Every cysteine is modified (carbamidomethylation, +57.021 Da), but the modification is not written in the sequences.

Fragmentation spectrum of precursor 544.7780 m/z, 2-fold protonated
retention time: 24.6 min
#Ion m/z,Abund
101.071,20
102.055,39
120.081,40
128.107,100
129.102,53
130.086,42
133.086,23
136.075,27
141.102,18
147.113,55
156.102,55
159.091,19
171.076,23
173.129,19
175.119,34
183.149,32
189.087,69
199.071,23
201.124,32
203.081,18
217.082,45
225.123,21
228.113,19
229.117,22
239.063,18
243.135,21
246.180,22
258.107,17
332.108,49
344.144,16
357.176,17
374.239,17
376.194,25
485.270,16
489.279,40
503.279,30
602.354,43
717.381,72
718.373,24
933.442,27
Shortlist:
* (+42.01)-LSEDVEQVK, probability 99%
Modifications: acetylation on the N-terminus
Molecular formula: C46H77N11O19
Mass error: +1.6 ppm
Share of listed intensity explained: 55%
Bonds covered: 8 of 8
Source protein: Syntaxin-1B (STX1B, P61266)
Location: 46-54
Taxon: Homo sapiens
Measured neutral mass: 1087.541 Da
Stretches of unproven order: none
Fragment annotation: immonium Q = 101.071, immonium E = 102.055, a1 = 128.107, y1-H2O = 129.102, y1-NH3 = 130.086, y1 = 147.113, b1 = 156.102, b2-H2O = 225.123, b2 = 243.135, y2 = 246.180, internal-SED = 332.108, internal-EDV = 344.144, internal-VEQ = 357.176, y3 = 374.239, y4-H2O = 485.270, y4 = 503.279, y5 = 602.354, y6 = 717.381, y8 = 933.442

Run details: The sample is from Homo sapiens. Recorded for this sample: run type: fraction series; material: post-mortem brain tissue; clinical group: dementia; fraction: ERLIC fraction 15. Protein digestion was performed with trypsin. Spectra were acquired by HCD fragmentation.